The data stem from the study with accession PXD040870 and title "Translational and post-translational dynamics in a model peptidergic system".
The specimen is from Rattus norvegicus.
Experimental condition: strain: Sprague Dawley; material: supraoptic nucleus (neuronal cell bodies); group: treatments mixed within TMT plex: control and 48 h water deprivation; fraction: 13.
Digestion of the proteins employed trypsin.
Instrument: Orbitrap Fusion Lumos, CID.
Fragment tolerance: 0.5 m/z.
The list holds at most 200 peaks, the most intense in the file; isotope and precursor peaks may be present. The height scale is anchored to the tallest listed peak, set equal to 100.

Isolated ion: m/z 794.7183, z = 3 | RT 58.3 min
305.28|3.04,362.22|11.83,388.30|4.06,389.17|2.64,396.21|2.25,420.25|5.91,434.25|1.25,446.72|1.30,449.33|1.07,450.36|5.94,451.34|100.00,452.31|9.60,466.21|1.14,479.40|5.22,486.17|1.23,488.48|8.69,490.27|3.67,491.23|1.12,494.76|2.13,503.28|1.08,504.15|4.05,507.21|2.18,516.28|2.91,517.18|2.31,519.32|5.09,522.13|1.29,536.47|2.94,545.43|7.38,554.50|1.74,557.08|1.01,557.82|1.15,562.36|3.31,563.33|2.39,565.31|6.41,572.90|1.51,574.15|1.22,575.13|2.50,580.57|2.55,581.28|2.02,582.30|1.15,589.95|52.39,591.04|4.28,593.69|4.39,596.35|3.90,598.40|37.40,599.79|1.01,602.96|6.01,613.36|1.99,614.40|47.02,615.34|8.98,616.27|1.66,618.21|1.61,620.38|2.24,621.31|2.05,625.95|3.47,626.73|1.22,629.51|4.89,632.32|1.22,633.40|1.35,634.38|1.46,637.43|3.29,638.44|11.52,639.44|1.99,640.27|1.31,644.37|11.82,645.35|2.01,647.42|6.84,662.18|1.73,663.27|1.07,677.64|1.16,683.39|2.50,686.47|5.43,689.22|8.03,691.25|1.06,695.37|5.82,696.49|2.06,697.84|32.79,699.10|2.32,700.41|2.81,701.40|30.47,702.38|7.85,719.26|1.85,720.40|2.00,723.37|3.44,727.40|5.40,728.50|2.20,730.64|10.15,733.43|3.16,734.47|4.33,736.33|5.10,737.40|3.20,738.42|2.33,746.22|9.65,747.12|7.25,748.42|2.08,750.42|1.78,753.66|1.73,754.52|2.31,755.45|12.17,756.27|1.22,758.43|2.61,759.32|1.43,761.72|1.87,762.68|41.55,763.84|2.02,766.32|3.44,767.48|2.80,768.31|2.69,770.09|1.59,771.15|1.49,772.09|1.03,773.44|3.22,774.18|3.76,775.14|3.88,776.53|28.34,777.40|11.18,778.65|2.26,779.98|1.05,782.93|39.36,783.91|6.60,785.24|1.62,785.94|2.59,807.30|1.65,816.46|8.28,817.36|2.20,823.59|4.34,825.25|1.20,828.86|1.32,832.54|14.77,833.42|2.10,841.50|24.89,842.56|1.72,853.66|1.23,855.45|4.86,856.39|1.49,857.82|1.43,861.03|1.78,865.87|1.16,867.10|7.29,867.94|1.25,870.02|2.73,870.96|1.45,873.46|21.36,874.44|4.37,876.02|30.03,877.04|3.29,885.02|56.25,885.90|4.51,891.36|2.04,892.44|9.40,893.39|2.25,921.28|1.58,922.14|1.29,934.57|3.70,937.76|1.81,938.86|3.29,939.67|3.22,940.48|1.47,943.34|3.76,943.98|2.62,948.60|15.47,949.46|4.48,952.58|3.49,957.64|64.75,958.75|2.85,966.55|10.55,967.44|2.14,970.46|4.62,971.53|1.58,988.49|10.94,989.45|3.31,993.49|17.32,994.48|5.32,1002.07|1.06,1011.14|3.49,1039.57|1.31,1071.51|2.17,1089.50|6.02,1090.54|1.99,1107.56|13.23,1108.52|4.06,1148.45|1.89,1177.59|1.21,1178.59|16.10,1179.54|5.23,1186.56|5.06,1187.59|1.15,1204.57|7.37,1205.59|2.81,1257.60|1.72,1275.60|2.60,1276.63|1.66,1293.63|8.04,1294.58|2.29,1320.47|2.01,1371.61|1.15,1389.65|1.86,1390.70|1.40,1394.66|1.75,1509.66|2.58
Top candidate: [+304.2071]-GPGQM[+15.9949]TTNADTDGDSYK[+304.2071]
Certainty: 99%
Alternative assignments: none in contention
Explained intensity: 56%
Bond coverage: 14 of 16
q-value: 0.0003
Source protein: Beta-adducin (Add2, Q05764)
Position in protein: 664-680
Stretches of unproven order: P2-G3, M5-T6
Peak identities: b(1) = 362.22; y(1) = 451.34; y(1) 13C = 452.31; b(3) = 516.28; b(9)++ = 589.95; y(2)-H2O = 596.35; y(2) = 614.40; y(2) 13C = 615.34; y(9)++ or b(10)-H2O++ = 638.44; b(4) = 644.37; b(4) 13C = 645.35; y(3)-H2O = 683.39; y(10)++ = 695.37; b(11)++ = 697.84; y(3) = 701.40; y(3) 13C = 702.38; y(11)++ or b(12)-H2O++ = 746.22; b(12)++ = 755.45; b(5)-H2O = 773.44; y(4) = 816.46; y(4) 13C = 817.36; b(14)-H2O++ = 832.54; b(14)++ = 841.50; y(5)-H2O = 855.45; y(5)-H2O 13C = 856.39; y(5) = 873.46; b(15)-H2O++ = 876.02; b(15)++ = 885.02; b(6) = 892.44; b(6) 13C = 893.39; b(16)-H2O++ = 957.64; b(16)++ = 966.55; y(6)-H2O = 970.46; y(6)-H2O 13C = 971.53; y(6) = 988.49; y(6) 13C = 989.45; b(7) = 993.49; b(7) 13C = 994.48; y(7)-H2O = 1071.51; b(8) = 1107.56; b(8) 13C = 1108.52; b(9) = 1178.59; b(9) 13C = 1179.54; y(8) = 1204.57; y(8) 13C = 1205.59; b(10) = 1293.63; b(10) 13C = 1294.58; b(12) = 1509.66